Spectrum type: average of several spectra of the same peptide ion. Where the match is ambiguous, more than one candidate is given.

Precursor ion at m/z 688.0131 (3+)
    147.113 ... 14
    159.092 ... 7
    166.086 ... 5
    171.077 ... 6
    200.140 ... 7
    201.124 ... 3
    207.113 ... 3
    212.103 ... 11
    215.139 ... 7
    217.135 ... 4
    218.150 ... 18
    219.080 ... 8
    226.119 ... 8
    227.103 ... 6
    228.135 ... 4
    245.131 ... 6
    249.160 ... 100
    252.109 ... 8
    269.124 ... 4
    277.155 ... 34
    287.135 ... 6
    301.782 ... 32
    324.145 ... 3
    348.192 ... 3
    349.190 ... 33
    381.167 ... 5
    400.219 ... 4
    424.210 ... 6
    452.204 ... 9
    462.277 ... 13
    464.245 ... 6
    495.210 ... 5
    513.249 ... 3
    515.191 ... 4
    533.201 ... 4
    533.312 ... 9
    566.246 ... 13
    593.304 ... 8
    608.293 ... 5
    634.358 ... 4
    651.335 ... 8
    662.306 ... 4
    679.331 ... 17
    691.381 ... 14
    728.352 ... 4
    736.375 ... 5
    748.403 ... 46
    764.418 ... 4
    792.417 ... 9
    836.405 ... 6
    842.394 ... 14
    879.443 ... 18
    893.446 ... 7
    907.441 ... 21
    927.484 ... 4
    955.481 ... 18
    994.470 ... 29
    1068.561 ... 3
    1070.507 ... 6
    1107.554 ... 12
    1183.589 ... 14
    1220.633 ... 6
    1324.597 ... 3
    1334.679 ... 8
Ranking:
1. LYAGWHNLLDMGGTAIMAK 99%
Formula: C93H144N24O25S2
Intensity explained: 69%
Cleavages seen: 16 of 18
From protein: Putative transport protein YdiK (ydiK, P0AFS7)
Residues: 123-141
Taxon: Escherichia coli
Annotated peaks:
    147.113 ... 14 = y1+
    159.092 ... 7 = imm(W)
    166.086 ... 5 = none
    171.077 ... 6 = none
    200.140 ... 7 = y2-H2O+
    201.124 ... 3 = y2-NH3+
    207.113 ... 3 = none
    212.103 ... 11 = none
    215.139 ... 7 = none
    217.135 ... 4 = internal-IM-CO
    218.150 ... 18 = y2+
    219.080 ... 8 = none
    226.119 ... 8 = none
    227.103 ... 6 = none
    228.135 ... 4 = internal-NL
    245.131 ... 6 = internal-IM
    249.160 ... 100 = a2+
    252.109 ... 8 = internal-HN
    269.124 ... 4 = none
    277.155 ... 34 = b2+
    287.135 ... 6 = internal-GGTA
    301.782 ... 32 = none
    324.145 ... 3 = internal-WH
    348.192 ... 3 = b3+
    349.190 ... 33 = y3+
    381.167 ... 5 = internal-GWH
    400.219 ... 4 = none
    424.210 ... 6 = none
    452.204 ... 9 = internal-AGWH
    462.277 ... 13 = y4+
    464.245 ... 6 = none
    495.210 ... 5 = internal-GWHN
    513.249 ... 3 = none
    515.191 ... 4 = none
    533.201 ... 4 = none
    533.312 ... 9 = y5+
    566.246 ... 13 = none
    593.304 ... 8 = none
    608.293 ... 5 = none
    634.358 ... 4 = y6+
    651.335 ... 8 = none
    662.306 ... 4 = none
    679.331 ... 17 = none
    691.381 ... 14 = y7+
    728.352 ... 4 = b6+
    736.375 ... 5 = y14++
    748.403 ... 46 = y8+
    764.418 ... 4 = none
    792.417 ... 9 = none
    836.405 ... 6 = none
    842.394 ... 14 = b7+
    879.443 ... 18 = y9+
    893.446 ... 7 = y17++
    907.441 ... 21 = none
    927.484 ... 4 = a8+
    955.481 ... 18 = b8+
    994.470 ... 29 = y10+
    1068.561 ... 3 = b9+
    1070.507 ... 6 = none
    1107.554 ... 12 = y11+
    1183.589 ... 14 = b10+
    1220.633 ... 6 = y12+
    1324.597 ... 3 = none
    1334.679 ... 8 = y13+

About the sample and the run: The sample comes from Escherichia coli. Spectra were acquired by HCD fragmentation.